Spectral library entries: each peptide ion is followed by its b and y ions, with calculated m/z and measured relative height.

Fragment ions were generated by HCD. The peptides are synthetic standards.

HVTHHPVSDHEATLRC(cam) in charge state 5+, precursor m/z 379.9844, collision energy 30
<peaks>
    1088.4789: 3 "y9"
    749.3610: 13 "y6"
    620.3185: 18 "y5"
    612.3001: 20 "b5"
    594.2773: 4 "y10++"
    574.2732: 21 "b10++"
    549.2814: 24 "y4"
    544.7431: 8 "y9++"
    505.7438: 55 "b9++"
    475.2412: 49 "b4"
    449.8778: 8 "b12+++"
    448.2337: 47 "y3"
    443.7136: 8 "y7++"
    426.1988: 30 "b11+++"
    383.1846: 30 "b10+++"
    338.1823: 12 "b3"
    335.1496: 100 "y2"
    306.6537: 33 "b5++"
    237.1346: 34 "b2"
    179.0485: 13 "y1"
</peaks>

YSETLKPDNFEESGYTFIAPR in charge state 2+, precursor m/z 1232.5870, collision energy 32
<peaks>
    1983.9811: 2 "y17"
    1870.8970: 7 "y16"
    1742.8020: 100 "y15"
    1645.7493: 4 "y14"
    1530.7223: 17 "y13"
    1416.6794: 7 "y12"
    1324.6056: 2 "b11"
    1269.6110: 9 "y11"
    1140.5684: 11 "y10"
    1043.0181: 4 "y18++"
    1011.5258: 14 "y9"
    992.4942: 3 "y17++"
    935.9521: 23 "y16++"
    934.4517: 4 "b8"
    924.4938: 6 "y8"
    871.9047: 6 "y15++"
    867.4723: 3 "y7"
    819.4247: 2 "b7"
    722.3719: 4 "b6"
    704.4090: 5 "y6"
    603.3613: 5 "y5"
    594.2770: 13 "b5"
    481.1929: 36 "b4"
    456.2929: 4 "y4"
    380.1452: 12 "b3"
    343.2088: 15 "y3"
    272.1717: 16 "y2"
    251.1026: 15 "b2"
    175.1190: 5 "y1"
</peaks>

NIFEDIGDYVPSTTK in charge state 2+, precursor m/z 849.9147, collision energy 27
<peaks>
    1471.6951: 36 "y13"
    1324.6267: 22 "y12"
    1195.5841: 26 "y11"
    1166.5364: 4 "b10"
    1080.5571: 17 "y10"
    1067.4680: 4 "b9"
    967.4731: 67 "y9"
    910.4517: 10 "y8"
    904.4047: 3 "b8"
    795.4247: 11 "y7"
    789.3777: 1 "b7"
    736.3512: 4 "y13++"
    732.3563: 8 "b6"
    632.3614: 10 "y6"
    619.2722: 17 "b5"
    533.2930: 100 "y5"
    504.2453: 6 "b4"
    436.2402: 3 "y4"
    375.2027: 18 "b3"
    349.2082: 3 "y3"
    248.1605: 4 "y2"
    228.1343: 36 "b2"
    147.1128: 2 "y1"
</peaks>